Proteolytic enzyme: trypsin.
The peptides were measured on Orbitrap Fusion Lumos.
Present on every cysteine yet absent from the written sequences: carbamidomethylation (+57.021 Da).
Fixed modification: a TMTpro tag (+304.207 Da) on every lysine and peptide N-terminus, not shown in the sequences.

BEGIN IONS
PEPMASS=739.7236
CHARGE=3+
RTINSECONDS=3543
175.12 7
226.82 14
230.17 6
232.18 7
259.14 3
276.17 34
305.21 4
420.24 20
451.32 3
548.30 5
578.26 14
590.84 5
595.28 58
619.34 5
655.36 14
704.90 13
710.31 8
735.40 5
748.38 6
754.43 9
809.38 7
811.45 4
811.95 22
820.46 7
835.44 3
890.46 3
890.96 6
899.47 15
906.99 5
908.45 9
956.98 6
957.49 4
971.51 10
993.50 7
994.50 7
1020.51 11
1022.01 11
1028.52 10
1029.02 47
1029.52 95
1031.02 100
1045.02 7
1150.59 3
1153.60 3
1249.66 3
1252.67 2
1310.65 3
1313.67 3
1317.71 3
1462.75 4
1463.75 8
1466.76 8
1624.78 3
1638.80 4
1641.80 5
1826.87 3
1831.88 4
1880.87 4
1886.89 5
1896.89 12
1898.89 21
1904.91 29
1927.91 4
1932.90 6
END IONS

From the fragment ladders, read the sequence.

Precursor record: m/z 739.7236 | charge 3+ | neutral mass 2216.149 Da.

Stepping through the y ions from the C-terminus, beginning from water plus a proton (19.018):
y1 175.12: +156.10 = R
y2 276.17: +101.05 = T
y(n) 595.28: +319.11 = a gap (residues unknown)
y(n) 710.31: +115.03 = D
y(n) 809.38: +99.07 = V
y(n) 908.45: +99.07 = V
Whole peptide (MH+) minus the last y ion: 1308.71 = a gap (residues unknown)

b ladder, read from the N-terminal end, beginning with a proton (1.007):
b1 420.24: +419.23 = D with the terminal +304.21
b2 548.30: +128.06 = Q
b3 619.34: +71.04 = A
b4 748.38: +129.04 = E

From b 748.38, y 908.45 and the neutral mass: 561.33 = a gap (could be E + K(+304.21), in either order)

Sequence with mass gaps: DQAE[561.33]VVD[319.11]TR.

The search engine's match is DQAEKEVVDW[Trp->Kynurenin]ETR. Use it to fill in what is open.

561.33 = K[TMTpro]E (calculated 561.345)
319.11 = W[Trp->Kynurenin]E (calculated 319.117)
Total: 2216.157 Da calculated, 2216.149 Da from the precursor.

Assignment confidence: 0.90
Annotation:
| m/z | ion |
|---|---|
| 175.12 | y1 |
| 276.17 | y2 |
| 595.28 | y4 |
| 710.31 | y5 |
| 809.38 | y6 |
| 908.45 | y7 |
| 735.40 | y9²⁺ |
| 835.44 | y11²⁺ |
| 899.47 | y12²⁺ |
| 420.24 | b1 |
| 548.30 | b2 |
| 619.34 | b3 |
| 748.38 | b4 |
| 590.84 | b5²⁺ |
| 655.36 | b6²⁺ |
| 704.90 | b7²⁺ |
| 754.43 | b8²⁺ |
| 811.95 | b9²⁺ |
| 906.99 | b10²⁺ |
| 971.51 | b11²⁺ |
| 259.14 | y2-NH3 |
| 578.26 | y4-NH3 |
| 890.46 | y12-H2O²⁺ |
| 890.96 | y12-NH3²⁺ |
| 305.21 | intact tag |